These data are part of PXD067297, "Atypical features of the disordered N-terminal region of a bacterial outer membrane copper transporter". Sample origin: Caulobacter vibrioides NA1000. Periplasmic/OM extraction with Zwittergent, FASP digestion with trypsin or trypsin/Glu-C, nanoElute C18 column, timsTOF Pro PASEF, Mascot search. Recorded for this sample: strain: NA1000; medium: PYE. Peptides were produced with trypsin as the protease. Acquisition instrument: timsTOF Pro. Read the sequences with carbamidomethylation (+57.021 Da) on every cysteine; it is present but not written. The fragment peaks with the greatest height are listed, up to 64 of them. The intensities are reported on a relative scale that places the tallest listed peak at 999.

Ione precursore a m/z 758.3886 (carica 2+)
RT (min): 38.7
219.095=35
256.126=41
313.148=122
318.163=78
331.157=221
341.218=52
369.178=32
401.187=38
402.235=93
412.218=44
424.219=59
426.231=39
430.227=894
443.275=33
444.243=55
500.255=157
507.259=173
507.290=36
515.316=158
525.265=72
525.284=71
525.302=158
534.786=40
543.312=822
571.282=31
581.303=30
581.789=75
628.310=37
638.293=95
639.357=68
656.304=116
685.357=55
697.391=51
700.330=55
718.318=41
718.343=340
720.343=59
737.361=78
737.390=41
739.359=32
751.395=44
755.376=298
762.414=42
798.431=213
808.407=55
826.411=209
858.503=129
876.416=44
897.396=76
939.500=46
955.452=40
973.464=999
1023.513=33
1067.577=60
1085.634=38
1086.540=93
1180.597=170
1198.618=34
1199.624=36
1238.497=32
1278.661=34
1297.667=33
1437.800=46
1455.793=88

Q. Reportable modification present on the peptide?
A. No, none.

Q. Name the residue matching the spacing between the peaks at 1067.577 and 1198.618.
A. Taking the difference yields 131.041, in agreement with methionine (M), residue mass 131.040.

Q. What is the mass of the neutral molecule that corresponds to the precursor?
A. Result 1514.763 Da; calc: (m/z − 1.00728) × 2.

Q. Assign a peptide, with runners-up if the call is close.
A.
1. TTQVIPGTPATMVAE, 99%

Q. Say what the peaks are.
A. 219.095 y2+, 256.126 internal-PGT, 313.148 b3-H2O+, 318.163 y3+, 331.157 b3+, 341.218 internal-QVI, 401.187 internal-PATM, 402.235 a4+, 412.218 b4-H2O+, 424.219 internal-PGTPA, 430.227 b4+, 500.255 internal-PATMV, 515.316 a5+, 525.265 internal-PGTPAT, 525.302 b5-H2O+, 543.312 b5+, 697.391 b7+, 700.330 y7-H2O+, 718.343 y7+, 798.431 b8+, 876.416 y9+, 955.452 y10-H2O+, 973.464 y10+, 1067.577 b11+, 1086.540 y11+, 1180.597 b12-H2O+, 1198.618 b12+, 1199.624 b12+ M+1, 1297.667 b13+